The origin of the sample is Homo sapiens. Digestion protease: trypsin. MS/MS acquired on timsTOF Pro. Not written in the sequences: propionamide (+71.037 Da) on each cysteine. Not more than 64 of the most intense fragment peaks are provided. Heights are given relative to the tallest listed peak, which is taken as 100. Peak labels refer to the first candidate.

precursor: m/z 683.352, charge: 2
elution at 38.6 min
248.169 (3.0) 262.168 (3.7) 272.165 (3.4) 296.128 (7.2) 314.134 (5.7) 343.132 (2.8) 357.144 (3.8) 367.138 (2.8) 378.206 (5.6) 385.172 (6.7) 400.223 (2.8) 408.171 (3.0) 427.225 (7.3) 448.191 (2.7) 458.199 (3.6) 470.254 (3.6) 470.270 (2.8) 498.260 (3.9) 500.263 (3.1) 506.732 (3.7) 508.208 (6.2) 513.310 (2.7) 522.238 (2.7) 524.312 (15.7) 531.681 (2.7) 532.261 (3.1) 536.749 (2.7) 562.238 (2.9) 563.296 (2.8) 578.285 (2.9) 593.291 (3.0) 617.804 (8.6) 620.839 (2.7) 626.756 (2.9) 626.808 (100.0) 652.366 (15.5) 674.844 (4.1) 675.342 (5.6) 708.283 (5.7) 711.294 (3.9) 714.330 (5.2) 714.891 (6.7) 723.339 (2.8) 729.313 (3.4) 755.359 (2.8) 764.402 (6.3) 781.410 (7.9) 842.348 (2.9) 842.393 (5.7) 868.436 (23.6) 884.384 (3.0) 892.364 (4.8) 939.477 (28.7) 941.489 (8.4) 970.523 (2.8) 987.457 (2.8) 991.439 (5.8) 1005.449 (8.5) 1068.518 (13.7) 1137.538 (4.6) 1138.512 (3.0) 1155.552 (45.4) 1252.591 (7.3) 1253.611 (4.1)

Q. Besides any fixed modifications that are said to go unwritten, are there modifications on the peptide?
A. No modifications to list.

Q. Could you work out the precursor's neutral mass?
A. In daltons, 1364.689, from (m/z − 1.00728) × 2.

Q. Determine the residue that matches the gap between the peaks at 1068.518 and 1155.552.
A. They sit 87.034 apart, and that matches serine (S) (residue mass 87.032).

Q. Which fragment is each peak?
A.
y4	524.312
y5	652.366
y6	781.410
y7	868.436
y8	939.477
y9	1068.518
y10	1155.552
y10++	578.285
y11	1252.591
y11++	626.808
b4	427.225
b5	498.260
b7	714.330
b8	842.393
b9	1005.449
y10-H2O	1137.538
y10-NH3	1138.512
y11-H2O++	617.804
b9-H2O	987.457
parent-NH3++	674.844
int. PSE	314.134
int. PSEA	385.172
parent-NH3++ M+1	675.342

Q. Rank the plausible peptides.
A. LPSEASEQYLTK (99%)

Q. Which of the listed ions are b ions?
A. b4, b5, b7, b8 and b9.

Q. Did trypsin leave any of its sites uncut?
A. None.